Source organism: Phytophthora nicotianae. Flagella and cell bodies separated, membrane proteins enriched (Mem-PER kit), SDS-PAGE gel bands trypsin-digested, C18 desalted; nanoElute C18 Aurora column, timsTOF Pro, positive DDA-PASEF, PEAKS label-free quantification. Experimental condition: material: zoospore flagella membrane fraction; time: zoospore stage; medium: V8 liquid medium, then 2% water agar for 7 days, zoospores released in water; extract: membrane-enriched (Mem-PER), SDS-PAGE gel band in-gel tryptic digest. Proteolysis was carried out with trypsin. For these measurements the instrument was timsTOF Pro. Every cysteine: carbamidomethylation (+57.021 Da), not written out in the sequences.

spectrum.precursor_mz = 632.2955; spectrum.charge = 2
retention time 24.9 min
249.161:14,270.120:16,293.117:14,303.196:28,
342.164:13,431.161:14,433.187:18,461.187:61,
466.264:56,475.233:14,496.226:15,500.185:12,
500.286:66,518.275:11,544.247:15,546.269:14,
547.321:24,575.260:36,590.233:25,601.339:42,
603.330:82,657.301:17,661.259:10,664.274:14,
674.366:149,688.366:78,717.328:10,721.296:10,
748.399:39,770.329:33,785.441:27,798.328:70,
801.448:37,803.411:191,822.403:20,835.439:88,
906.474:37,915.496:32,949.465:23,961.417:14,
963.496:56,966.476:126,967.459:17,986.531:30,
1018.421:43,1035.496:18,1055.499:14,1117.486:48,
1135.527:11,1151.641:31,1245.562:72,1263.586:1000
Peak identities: 466.26 y4, 603.33 y5 +H, 674.37 y6 +A, 803.41 y7 +E, 966.48 y8 +Y, 461.19 b3 +[Gln->pyro-Glu]-QWY, 590.23 b4 +E, 661.26 b5 +A, 798.33 b6 +H, 1018.42 b8 +YG, 1117.49 b9 +V, 949.47 y8-NH3, 475.23 y8-NH3 2+, 1135.53 y9-NH3, 433.19 a3, 770.33 a6, 1263.59 p
What it could be: {"[Gln->pyro-Glu]-QWYEAHYGVK": "99%"}
PTMs: cyclisation to pyroglutamate on the N-terminus
Calculated mass: 1262.5720 Da
Mass error: +3.5 ppm
Share of listed intensity explained: 66%
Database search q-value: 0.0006
Stretches of unproven order: Q1-W2, Y7-G8